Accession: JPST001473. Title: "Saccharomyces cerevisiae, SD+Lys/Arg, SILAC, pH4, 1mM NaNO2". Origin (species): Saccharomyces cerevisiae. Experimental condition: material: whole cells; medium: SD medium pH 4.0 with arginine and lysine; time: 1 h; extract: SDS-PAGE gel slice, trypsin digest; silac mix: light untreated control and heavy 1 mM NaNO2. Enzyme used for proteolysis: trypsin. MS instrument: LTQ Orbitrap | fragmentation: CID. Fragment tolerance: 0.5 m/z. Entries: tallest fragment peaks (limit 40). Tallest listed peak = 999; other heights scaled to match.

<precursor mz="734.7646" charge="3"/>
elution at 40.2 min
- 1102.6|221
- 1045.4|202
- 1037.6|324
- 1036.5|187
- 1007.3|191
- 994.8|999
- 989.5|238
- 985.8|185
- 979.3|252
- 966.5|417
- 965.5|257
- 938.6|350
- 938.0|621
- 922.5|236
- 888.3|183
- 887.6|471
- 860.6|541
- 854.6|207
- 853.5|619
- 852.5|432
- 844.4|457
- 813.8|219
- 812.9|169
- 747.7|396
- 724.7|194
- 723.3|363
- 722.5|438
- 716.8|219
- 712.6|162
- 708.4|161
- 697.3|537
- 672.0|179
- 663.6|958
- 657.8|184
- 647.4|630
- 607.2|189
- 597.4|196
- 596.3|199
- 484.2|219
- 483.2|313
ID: ITLTSTKVKQLENVSSNIVK
How sure: very high, 99%
PTMs: none; Chemical formula: C96H172N26O32; Precursor mass error: +4.0 ppm; Intensity explained: 43%; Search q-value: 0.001; Source protein: Small ribosomal subunit protein uS10 (RPS20, P38701); Observed mass: 2201.272 Da; Residues the ladder does not order: S5-Q10, N13-V14, S15-N17, V19-K20
Fragment annotation: y6 at 647.4 | y8 at 860.6 | y9 at 989.5 | y10 at 1102.6 | y16(2+) at 887.6 | y17(2+) at 938.0 | y18(2+) at 994.8 | y19(2+) at 1045.4 | y19(3+) at 697.3 | b12(2+) at 672.0 | b17(2+) at 922.5 | b18(2+) at 979.3 | b15-18(2+) at 812.9 | b8 or y15(2+) at 844.4